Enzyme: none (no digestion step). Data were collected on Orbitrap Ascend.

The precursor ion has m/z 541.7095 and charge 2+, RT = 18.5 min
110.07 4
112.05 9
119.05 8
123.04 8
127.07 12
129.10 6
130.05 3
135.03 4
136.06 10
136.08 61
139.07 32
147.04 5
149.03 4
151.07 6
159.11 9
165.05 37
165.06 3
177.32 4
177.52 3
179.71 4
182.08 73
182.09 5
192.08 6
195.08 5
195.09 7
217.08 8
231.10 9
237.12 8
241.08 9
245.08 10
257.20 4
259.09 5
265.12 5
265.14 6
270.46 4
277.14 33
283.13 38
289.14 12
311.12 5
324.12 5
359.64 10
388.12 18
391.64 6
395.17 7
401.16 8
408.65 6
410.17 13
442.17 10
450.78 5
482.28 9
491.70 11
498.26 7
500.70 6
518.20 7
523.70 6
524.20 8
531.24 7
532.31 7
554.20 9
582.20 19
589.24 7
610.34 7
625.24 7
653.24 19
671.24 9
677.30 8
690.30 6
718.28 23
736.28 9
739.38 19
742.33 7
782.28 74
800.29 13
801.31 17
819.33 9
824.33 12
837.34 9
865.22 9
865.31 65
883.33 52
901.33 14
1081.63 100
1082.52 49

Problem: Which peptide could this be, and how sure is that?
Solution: EEM(ox)GHAETY
Confidence in the match: confident, 99%
Lower-ranked matches: none close

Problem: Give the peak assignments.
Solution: 110.07 = imm(H), 136.08 = imm(Y), 182.08 = y1+, 231.10 = a2+, 241.08 = b2-H2O+, 259.09 = b2+, 265.12 = y2-H2O+, 283.13 = y2+, 388.12 = b3-H2O+, 391.64 = b7-H2O++, 395.17 = int. GHAE, 442.17 = b8-H2O++, 582.20 = b5-H2O+, 653.24 = b6-H2O+, 671.24 = b6+, 677.30 = y6+, 782.28 = b7-H2O+, 800.29 = b7+, 824.33 = y7+, 837.34 = b8-CH4SO+, 883.33 = b8-H2O+, 901.33 = b8+

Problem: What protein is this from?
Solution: Protein strawberry notch homolog 1 (SBNO1, A3KN83), residues 234 to 242.

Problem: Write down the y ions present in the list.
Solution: y1, y2, y6 and y7.

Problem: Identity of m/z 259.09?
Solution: m/z 259.09 is assigned as b2+, that is, the first 2 residues (EE), charge 1+.